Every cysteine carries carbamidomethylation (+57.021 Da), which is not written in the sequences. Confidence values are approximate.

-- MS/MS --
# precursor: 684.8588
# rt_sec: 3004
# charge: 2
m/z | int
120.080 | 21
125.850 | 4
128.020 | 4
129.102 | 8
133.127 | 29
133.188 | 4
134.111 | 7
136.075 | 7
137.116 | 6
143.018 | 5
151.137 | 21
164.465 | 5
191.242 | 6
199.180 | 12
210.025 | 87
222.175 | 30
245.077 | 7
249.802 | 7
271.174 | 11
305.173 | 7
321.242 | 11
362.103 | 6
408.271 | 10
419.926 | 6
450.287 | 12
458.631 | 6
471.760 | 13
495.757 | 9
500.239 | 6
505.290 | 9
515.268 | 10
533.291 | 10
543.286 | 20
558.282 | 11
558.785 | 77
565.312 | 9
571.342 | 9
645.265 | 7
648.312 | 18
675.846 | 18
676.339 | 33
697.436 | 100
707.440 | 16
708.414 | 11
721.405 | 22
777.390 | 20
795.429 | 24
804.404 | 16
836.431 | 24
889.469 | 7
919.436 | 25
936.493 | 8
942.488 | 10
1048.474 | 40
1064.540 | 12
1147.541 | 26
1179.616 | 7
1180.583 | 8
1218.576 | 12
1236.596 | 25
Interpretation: K[Label:2H(4)]GDEVDGVDEVAK[Label:2H(4)], almost certain, 99%
Modified residues: a SILAC label on K1 and a SILAC label on K13
Monoisotopic mass: 1367.7020 Da
Precursor error: +0.8 ppm
Explained intensity: 42%
Bond coverage: 9 of 12
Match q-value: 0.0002
Protein's organism: Homo sapiens
Observed mass: 1367.703 Da
Stretches of unproven order: G2-D3, E4-V5, G7-V8
Assigned peaks: y1-18 at 133.127; y1-17 at 134.111; y1 at 151.137; y2 at 222.175; b3 at 305.173; y3 at 321.242; y4 at 450.287; a5 at 505.290; b5-18 at 515.268; b5 at 533.291; y5 at 565.312; b6 at 648.312; precursor-18^2 at 675.846; precursor-17^2 at 676.339; y7 at 721.405; b8 at 804.404; y8 at 836.431; b9 at 919.436; b10 at 1048.474; y10 at 1064.540; b11 at 1147.541; b12 at 1218.576; y12 at 1236.596

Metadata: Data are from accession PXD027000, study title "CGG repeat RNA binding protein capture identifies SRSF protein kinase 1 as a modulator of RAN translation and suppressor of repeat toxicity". Species sampled: Homo sapiens. Sample details: strain: HEK293T; material: cells; extract: FLAG pull-down of PP7-tagged RNA. The proteins had been digested by trypsin. Instrument and fragmentation method: Orbitrap Fusion, HCD.